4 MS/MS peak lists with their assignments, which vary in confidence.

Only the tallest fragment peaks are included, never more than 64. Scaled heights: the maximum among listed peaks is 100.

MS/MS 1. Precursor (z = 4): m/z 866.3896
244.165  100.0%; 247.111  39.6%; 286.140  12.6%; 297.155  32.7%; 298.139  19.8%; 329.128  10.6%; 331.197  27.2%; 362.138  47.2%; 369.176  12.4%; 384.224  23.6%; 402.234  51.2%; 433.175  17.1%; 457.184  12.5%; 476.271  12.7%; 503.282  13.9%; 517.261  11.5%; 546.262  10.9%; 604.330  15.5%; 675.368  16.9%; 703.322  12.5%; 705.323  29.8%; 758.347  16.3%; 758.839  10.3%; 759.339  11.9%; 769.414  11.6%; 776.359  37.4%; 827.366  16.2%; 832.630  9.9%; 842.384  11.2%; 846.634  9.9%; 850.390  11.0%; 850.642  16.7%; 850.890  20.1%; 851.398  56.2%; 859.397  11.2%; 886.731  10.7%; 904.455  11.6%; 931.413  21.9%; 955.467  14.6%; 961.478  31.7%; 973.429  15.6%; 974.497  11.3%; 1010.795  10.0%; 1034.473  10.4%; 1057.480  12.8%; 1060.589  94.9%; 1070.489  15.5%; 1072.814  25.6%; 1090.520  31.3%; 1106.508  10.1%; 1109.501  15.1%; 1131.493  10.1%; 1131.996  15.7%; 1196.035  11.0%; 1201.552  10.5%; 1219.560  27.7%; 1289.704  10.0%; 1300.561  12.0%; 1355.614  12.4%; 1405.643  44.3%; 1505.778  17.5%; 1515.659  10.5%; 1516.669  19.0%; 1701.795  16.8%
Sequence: M[Oxidation]VDALNFHEKN[Deamidated]GEVC[Carbamidomethyl]PAQWEEGKAGMDASPK, probability 0.80; or M[Oxidation]VDALN[Deamidated]FHEKNGEVC[Carbamidomethyl]PAQWEEGKAGMDASPK, probability 0.05
Too few site-determining ions to place the modification firmly.
Protein's organism: Aliivibrio salmonicida
Peak assignments for the leading candidate:
  244.165 y2
  331.197 y3
  402.234 y4
  517.261 y5
  705.323 y7
  776.359 y8
  904.455 y9
  961.478 y10
  1090.520 y11
  1219.560 y12
  1405.643 y13
  703.322 y13++
  1701.795 y16
  851.398 y16++
  931.413 y17++
  1131.493 y21++
  1010.795 y27+++
  1034.473 y28+++
  1072.814 y29+++
  247.111 b2
  362.138 b3
  433.175 b4
  546.262 b5
  384.224 y4-H2O
  758.347 y8-H2O
  759.339 y8-NH3
  1516.669 y14-NH3
  758.839 y14-NH3++
  298.139 b3-CH4SO
  369.176 b4-CH4SO
  1355.614 b12-H2O
  850.390 parent-CH4SO++++
  286.140 internal VDA
  297.155 internal PAQ
  329.128 internal C[Carbamidomethyl]PA
  457.184 internal C[Carbamidomethyl]PAQ
  850.642 parent-CH4SO++++ iso1
  850.890 parent-CH4SO++++ iso2
  1131.996 y21++ iso1

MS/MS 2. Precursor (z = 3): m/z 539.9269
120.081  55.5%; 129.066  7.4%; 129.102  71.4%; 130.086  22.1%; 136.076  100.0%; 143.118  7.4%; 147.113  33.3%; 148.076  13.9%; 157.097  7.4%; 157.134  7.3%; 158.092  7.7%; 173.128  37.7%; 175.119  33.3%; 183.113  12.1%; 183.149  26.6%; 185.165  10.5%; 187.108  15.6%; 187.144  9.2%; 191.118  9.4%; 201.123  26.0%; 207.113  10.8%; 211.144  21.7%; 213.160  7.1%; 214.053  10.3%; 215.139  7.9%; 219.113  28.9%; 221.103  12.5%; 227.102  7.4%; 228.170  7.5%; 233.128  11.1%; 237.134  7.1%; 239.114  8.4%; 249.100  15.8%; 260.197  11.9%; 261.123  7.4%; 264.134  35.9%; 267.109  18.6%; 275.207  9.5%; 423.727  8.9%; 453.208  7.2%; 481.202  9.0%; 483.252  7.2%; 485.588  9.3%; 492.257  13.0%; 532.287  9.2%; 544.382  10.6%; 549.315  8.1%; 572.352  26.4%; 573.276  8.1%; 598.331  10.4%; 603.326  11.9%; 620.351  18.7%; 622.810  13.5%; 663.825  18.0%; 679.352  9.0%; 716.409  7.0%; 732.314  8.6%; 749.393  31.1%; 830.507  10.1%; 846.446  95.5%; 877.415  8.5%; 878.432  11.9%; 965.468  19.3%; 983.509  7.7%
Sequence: [Carbamidomethyl]-AYDVEHPEAGVAFR, probability 0.85
Modifications: carbamidomethylation on the N-terminus
Precursor error: +0.3 ppm
Bonds covered: 8 of 13
Protein's organism: Aliivibrio salmonicida
Order taken from the database: D3-E5, G10-F13
Peak assignments:
  175.119 y1
  549.315 y5
  620.351 y6
  749.393 y7
  846.446 y8
  423.727 y8++
  983.509 y9
  492.257 y9++
  663.825 y12++
  129.066 b1
  158.092 y1-NH3
  532.287 y5-NH3
  603.326 y6-NH3
  483.252 y9-H2O++
  264.134 a2
  129.102 internal GV-CO
  157.097 internal GV
  191.118 internal AF-CO
  219.113 internal AF
  227.102 internal PE
  239.114 internal EH-CO
  249.100 internal EH-H2O
  267.109 internal EH
  481.202 internal DVEH
  120.081 Imm-F
  136.076 Imm-Y

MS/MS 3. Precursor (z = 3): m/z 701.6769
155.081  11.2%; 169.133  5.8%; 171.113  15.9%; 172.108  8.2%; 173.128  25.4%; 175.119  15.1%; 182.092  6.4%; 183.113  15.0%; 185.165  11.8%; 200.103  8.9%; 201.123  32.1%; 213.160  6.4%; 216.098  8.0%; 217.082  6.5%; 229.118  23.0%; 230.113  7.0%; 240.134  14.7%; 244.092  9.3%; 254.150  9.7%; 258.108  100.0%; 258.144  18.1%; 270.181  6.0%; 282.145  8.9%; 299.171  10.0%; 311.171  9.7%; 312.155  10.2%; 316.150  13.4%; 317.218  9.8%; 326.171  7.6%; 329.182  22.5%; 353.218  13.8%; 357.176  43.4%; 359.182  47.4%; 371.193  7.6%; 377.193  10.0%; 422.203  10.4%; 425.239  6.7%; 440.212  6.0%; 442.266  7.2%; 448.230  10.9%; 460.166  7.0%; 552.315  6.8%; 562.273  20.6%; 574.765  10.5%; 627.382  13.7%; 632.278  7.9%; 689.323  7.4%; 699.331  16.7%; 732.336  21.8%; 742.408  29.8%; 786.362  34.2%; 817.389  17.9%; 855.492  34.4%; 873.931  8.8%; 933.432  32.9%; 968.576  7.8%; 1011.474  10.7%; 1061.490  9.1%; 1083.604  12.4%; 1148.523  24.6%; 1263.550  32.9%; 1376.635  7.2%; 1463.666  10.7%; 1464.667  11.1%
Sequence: GAEVIGISIDSQFSHNAW[Oxidation]R, probability 0.90
Modifications: oxidation on W18
Precursor error: -4.4 ppm
Bonds covered: 15 of 18
Protein's organism: Aliivibrio salmonicida
Order taken from the database: G1-E3, G6-I7
Peak assignments:
  175.119 y1
  377.193 y2
  448.230 y3
  562.273 y4
  699.331 y5
  786.362 y6
  933.432 y7
  1061.490 y8
  1148.523 y9
  574.765 y9++
  1263.550 y10
  632.278 y10++
  1376.635 y11
  1463.666 y12
  732.336 y12++
  817.389 y14++
  873.931 y15++
  258.108 b3
  357.176 b4
  359.182 y2-H2O
  230.113 a3
  329.182 a4
  171.113 internal IG
  173.128 internal IS-CO
  183.113 internal IS-H2O
  185.165 internal VI-CO
  201.123 internal IS
  213.160 internal VI
  216.098 internal SQ
  229.118 internal EV
  240.134 internal GIS-H2O
  258.144 internal GIS
  270.181 internal VIG
  316.150 internal SID
  1464.667 y12 iso1

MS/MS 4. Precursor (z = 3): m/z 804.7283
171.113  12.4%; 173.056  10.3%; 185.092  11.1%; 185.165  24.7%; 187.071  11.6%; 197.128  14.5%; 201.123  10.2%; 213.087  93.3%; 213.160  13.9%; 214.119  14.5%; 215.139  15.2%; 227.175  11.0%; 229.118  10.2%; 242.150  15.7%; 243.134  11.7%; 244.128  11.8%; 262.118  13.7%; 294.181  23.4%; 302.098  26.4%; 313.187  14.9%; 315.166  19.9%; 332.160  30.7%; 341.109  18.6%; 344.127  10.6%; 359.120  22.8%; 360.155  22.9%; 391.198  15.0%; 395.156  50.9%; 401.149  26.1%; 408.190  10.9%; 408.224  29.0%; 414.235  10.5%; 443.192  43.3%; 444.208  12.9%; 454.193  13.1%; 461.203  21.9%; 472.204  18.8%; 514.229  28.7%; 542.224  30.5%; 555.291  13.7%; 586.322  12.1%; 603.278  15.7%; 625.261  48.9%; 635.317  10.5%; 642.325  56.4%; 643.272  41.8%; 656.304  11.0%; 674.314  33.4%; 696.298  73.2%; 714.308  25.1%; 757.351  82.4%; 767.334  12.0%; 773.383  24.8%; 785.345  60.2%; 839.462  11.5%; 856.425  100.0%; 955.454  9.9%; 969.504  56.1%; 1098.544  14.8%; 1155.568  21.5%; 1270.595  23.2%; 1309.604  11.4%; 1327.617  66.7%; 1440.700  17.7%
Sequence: QAPDFTAAAVLGN[Deamidated]GEIVDSFNFK, probability 0.99
Modifications: deamidation on N13
Precursor error: -0.6 ppm
Bonds covered: 12 of 22
Protein's organism: Aliivibrio salmonicida
Order taken from the database: Q1-V10, F22-K23
Peak assignments:
  294.181 y2
  408.224 y3
  555.291 y4
  642.325 y5
  757.351 y6
  856.425 y7
  969.504 y8
  1098.544 y9
  1155.568 y10
  1270.595 y11
  1327.617 y12
  1440.700 y13
  391.198 y3-NH3
  1309.604 y12-H2O
  395.156 b4-NH3
  542.224 b5-NH3
  643.272 b6-NH3
  714.308 b7-NH3
  785.345 b8-NH3
  955.454 b10-NH3
  171.113 internal AV
  173.056 internal GN[Deamidated]
  185.092 internal PD-CO
  185.165 internal VL-CO
  187.071 internal GE
  213.087 internal PD
  213.160 internal VL
  214.119 internal AAA
  215.139 internal EI-CO
  242.150 internal AAV
  243.134 internal EI
  244.128 internal TAA
  262.118 internal FN
  302.098 internal N[Deamidated]GE
  313.187 internal AAAV
  315.166 internal TAAA
  359.120 internal GN[Deamidated]GE
  360.155 internal PDF
  461.203 internal PDFT
  603.278 internal PDFTAA

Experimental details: The biological source of the sample is Aliivibrio salmonicida LFI1238. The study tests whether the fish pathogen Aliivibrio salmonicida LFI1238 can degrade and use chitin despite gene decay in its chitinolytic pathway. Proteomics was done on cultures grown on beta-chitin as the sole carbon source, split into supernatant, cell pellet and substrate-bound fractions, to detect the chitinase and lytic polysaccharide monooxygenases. The proteins were cleaved with trypsin. Run on Q Exactive, fragmented with HCD.